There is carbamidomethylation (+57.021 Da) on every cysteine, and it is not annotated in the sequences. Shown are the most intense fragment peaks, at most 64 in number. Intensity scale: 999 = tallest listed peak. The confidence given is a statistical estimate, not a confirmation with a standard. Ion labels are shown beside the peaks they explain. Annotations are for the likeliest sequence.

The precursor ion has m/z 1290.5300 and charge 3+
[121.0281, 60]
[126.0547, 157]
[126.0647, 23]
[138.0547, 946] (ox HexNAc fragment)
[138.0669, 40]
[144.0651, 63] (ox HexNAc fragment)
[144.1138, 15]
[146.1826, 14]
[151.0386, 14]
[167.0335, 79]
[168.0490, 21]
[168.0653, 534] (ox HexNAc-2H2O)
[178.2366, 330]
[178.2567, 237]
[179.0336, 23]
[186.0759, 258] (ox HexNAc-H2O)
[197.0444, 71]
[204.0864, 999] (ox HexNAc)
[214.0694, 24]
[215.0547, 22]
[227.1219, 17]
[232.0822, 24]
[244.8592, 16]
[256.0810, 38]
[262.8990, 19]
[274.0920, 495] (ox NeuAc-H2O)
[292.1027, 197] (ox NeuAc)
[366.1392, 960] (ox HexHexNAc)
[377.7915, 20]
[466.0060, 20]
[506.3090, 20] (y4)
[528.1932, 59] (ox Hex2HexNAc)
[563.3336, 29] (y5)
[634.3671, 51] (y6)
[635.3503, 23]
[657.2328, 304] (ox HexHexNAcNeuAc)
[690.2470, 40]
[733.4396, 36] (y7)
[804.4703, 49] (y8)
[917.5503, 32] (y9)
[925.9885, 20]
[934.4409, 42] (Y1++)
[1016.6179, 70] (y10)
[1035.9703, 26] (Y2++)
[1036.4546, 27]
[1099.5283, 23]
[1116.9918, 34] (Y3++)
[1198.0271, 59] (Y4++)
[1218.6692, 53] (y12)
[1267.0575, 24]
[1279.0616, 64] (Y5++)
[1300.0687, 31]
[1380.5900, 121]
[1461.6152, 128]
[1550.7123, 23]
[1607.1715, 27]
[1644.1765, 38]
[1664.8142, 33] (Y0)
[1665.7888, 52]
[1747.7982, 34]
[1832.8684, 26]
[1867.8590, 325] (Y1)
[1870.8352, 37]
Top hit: GCN(HexNAc4Hex5NeuAc2)DSDVLAVAGFALR (confidence 90%)
Mods: an N-glycan of composition HexNAc4Hex5NeuAc2 on N3
Precursor error: -0.8 ppm
Source protein: Fetuin-B (FETUB, Q9UGM5)
Observed mass: 3868.568 Da

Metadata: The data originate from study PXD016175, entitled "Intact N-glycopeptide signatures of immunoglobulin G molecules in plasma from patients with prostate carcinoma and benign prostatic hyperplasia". Taxon: Homo sapiens. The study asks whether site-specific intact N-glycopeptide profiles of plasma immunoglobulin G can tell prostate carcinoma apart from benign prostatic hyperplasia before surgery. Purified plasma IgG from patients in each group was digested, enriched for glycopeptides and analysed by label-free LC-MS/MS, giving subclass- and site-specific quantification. Sample details: material: blood plasma, purified IgG; clinical group: prostate carcinoma; extract: HILIC N-glycopeptide enrichment. Digested with trypsin. Spectra were acquired by HCD fragmentation; the instrument was Orbitrap Fusion Lumos.